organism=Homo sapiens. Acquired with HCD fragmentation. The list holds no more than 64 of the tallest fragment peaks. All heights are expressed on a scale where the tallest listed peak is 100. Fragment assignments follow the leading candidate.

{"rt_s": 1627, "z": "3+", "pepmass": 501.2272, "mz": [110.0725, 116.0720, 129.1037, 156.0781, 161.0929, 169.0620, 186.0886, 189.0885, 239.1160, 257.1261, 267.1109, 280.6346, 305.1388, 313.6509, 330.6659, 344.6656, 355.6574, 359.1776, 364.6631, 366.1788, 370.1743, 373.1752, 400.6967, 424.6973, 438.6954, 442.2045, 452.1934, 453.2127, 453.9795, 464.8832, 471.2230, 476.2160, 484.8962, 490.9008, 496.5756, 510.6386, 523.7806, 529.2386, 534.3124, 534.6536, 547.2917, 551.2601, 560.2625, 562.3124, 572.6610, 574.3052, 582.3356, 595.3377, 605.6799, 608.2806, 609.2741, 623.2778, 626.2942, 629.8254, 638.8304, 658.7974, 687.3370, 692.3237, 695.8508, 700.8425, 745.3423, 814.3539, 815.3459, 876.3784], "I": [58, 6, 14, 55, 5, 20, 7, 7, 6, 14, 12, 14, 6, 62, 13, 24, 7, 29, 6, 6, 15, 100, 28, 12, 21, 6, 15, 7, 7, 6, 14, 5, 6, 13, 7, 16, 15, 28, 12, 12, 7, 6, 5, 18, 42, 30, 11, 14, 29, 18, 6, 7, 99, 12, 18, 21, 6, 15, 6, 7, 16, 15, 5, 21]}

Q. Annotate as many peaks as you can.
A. H immonium 110.0725, y1 156.0781, b2-NH3 169.0620, b2 186.0886, y2-H2O 239.1160, y2 257.1261, internal HE 267.1109, b3-H2O 305.1388, y6^2+ 313.6509, b6^2+ 344.6656, b7-NH3^2+ 364.6631, internal HEV 366.1788, internal PSAN 370.1743, b7^2+ 373.1752, b8^2+ 438.6954, y4 442.2045, b4 452.1934, internal PSANT 471.2230, y9^2+ 476.2160, y5 529.2386, b5 551.2601, y6-H2O 608.2806, y6-NH3 609.2741, b12^2+ 623.2778, y6 626.2942, y12^2+ 658.7974, b7 745.3423, y8 814.3539, b8 876.3784

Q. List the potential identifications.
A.
#1 GQHEVHGMPSANTH [0.99]